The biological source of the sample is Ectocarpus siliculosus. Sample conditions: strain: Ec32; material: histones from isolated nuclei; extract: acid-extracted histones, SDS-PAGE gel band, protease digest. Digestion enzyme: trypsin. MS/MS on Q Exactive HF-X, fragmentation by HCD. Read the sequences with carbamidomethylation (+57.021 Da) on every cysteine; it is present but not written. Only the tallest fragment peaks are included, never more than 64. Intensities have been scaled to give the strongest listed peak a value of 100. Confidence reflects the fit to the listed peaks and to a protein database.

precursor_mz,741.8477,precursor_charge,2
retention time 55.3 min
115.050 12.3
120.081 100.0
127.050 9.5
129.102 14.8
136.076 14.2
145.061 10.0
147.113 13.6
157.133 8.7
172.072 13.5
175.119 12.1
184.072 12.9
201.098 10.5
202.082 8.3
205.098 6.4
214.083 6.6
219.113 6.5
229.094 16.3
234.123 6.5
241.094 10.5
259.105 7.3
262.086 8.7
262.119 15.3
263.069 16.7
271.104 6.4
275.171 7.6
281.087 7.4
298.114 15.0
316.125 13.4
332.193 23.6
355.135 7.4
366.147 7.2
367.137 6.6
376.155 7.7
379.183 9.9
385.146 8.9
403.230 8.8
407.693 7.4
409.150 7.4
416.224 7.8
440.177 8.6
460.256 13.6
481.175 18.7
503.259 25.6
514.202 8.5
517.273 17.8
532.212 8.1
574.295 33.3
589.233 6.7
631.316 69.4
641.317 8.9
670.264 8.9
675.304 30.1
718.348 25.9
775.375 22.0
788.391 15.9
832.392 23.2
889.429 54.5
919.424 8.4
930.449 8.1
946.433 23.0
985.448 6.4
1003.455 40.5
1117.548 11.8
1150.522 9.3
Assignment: AFM(ox)DITIGDSPSGR (firm, 99%)
Modified residues: oxidation on M3
Calculated mass: 1481.6820 Da
Explained intensity: 31%
Protein: Peptidyl-prolyl cis-trans isomerase (Esi_0042_0094, D7G0Y5)
Location: 101-114
Stretches of unproven order: A1-F2, G8-D9, P11-G13
Peak assignments:
- immonium F, 120.081
- y9, 889.429
- y7, 675.304
- y5, 503.259
- b4, 481.175
- y8, 788.391
- y1, 175.119
- y11, 1117.548
- b2-H2O, 201.098
- y4, 416.224
- internal-M(ox)DI, 376.155
- b3, 366.147
- b2, 219.113
Further peaks fit a co-eluting peptide: GGGGSSFGGM(ox)FNFGGGGGSGGGGAGGAK (3+), giving b2 115.050, y1 147.113, b3 172.072, b4 229.094, y3 275.171, b5 316.125, y4 332.193, y5 403.230, y7 517.273, y8 574.295, y9 631.316, y10 718.348, y12 832.392, y14 946.433, y15 1003.455, y16 1150.522